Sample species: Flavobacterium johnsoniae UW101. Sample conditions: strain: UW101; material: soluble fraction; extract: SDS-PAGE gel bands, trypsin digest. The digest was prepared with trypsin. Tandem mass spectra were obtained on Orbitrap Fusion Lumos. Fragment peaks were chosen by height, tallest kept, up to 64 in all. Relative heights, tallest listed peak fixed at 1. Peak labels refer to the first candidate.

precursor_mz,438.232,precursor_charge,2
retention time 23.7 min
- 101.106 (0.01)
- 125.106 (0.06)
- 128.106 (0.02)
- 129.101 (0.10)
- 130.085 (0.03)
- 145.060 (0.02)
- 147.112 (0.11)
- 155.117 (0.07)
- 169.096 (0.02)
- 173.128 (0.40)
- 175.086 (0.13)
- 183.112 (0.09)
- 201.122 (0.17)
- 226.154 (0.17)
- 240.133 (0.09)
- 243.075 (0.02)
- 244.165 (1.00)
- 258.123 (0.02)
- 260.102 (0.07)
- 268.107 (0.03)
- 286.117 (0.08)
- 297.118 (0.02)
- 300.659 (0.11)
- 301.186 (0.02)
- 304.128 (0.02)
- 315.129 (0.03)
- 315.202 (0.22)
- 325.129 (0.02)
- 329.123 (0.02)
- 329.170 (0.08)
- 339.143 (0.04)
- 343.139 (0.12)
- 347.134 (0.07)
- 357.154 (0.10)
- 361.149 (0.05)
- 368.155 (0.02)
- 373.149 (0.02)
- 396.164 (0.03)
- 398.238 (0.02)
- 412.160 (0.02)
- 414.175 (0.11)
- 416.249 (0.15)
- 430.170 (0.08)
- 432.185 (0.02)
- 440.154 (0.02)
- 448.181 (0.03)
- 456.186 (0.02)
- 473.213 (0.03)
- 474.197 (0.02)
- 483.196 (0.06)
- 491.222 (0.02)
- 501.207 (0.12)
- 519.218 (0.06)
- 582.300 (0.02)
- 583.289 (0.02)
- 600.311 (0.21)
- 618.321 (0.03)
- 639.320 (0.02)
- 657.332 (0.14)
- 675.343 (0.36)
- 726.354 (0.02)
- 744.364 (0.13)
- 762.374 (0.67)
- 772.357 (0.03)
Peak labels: 147.112: y1 +K, 244.165: y2 +P, 315.202: y3 +A, 416.249: y4 +T, 618.321: y5 +W(+15.99), 675.343: y6 +G, 762.374: y7 +S, 201.122: b2 +LS, 129.101: y1-H2O, 130.085: y1-NH3, 226.154: y2-H2O, 398.238: y4-H2O, 600.311: y5-H2O, 300.659: y5-H2O^2+, 657.332: y6-H2O, 329.170: y6-H2O^2+, 744.364: y7-H2O, 183.112: b2-H2O, 240.133: b3-H2O, 173.128: a2, 145.060: int. SG, 169.096: int. AP, 260.102: int. GW(+15.99), 286.117: int. W(+15.99)T-H2O, 304.128: int. W(+15.99)T, 329.123: int. SGW(+15.99)-H2O, 343.139: int. GW(+15.99)T-H2O, 347.134: int. SGW(+15.99), 361.149: int. GW(+15.99)T, 432.185: int. GW(+15.99)TA, 448.181: int. SGW(+15.99)T, 101.106: imm K
ID: LSGW(+15.99)TAPK (0.90)
Mods: oxidation on W4
Molecular formula: C40H62N10O12
Monoisotopic mass: 874.4549 Da
Backbone bonds with an ion: 7 of 7
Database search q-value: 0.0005
Protein's organism: Flavobacterium johnsoniae
Measured neutral mass: 874.449 Da
Order not shown by the fragments: none